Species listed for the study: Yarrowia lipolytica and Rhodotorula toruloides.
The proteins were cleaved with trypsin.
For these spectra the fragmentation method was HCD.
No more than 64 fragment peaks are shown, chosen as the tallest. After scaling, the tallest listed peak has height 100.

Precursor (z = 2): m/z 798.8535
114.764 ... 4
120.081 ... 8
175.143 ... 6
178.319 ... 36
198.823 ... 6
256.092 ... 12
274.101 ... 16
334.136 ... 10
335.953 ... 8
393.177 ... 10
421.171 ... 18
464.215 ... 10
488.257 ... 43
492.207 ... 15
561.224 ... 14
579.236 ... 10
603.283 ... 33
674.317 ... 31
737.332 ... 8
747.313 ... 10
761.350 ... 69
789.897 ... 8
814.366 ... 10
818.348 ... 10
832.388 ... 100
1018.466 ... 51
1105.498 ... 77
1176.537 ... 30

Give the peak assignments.
imm F: 120.081
b3-H2O: 256.092
b3: 274.101
int. DFA: 334.136
a4: 393.177
b4: 421.171
a5: 464.215
y6: 488.257
b5: 492.207
b6-H2O: 561.224
b6: 579.236
y7: 603.283
y8: 674.317
b7-H2O: 747.313
y9: 761.350
b8-H2O: 818.348
y10: 832.388
y11: 1018.466
y12: 1105.498
y13: 1176.537

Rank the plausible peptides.
ASDFASWASAN[+0.9840]GGAGAR
Posterior probability: 0.99

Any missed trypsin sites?
None were missed.